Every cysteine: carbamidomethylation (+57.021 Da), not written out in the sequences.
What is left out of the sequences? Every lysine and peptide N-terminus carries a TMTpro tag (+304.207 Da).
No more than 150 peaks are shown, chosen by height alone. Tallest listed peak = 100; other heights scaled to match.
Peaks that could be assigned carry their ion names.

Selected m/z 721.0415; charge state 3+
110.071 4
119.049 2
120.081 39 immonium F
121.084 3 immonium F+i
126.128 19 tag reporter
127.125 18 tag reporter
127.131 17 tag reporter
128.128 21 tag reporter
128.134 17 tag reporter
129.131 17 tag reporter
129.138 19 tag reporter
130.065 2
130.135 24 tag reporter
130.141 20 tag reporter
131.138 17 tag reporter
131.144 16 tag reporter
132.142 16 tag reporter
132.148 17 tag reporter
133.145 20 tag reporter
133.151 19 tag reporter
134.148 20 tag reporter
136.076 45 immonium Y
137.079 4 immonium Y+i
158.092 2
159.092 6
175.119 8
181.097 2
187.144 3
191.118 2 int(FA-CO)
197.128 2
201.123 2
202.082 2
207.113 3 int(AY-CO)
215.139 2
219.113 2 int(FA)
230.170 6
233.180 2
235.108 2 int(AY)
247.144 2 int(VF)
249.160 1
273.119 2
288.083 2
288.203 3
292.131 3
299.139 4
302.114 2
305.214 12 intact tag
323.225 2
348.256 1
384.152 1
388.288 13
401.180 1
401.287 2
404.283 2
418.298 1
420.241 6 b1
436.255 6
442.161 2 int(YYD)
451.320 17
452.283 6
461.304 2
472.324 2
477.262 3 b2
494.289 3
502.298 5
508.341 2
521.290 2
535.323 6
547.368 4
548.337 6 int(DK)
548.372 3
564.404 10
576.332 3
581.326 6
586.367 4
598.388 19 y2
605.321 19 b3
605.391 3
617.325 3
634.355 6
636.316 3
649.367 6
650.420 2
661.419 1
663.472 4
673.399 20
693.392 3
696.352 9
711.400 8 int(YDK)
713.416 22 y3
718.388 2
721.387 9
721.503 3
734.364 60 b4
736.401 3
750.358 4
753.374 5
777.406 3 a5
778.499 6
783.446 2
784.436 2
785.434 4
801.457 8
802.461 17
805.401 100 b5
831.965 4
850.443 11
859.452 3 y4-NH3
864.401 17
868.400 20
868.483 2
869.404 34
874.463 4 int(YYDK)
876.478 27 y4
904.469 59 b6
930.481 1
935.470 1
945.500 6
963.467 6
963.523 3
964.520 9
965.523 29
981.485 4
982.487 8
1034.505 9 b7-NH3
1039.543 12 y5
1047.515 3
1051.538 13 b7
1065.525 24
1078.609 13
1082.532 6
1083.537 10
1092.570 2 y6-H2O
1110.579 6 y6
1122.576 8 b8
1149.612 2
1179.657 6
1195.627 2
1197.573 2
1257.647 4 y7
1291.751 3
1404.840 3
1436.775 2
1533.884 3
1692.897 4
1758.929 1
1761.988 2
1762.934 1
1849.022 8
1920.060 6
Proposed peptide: DGQEAVFAYYDKF, confident
Mods: only the fixed ones | Calculated mass: 2160.1025 Da | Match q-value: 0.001 | Organism: Rattus norvegicus | Precursor neutral mass: 2160.103 Da | Peptide ends: one end was not made by the enzyme

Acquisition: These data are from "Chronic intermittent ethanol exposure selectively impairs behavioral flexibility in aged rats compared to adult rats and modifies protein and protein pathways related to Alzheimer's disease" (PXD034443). In terms of species, the sample is from Rattus norvegicus. Protease: trypsin. Instrument of acquisition: Q Exactive HF.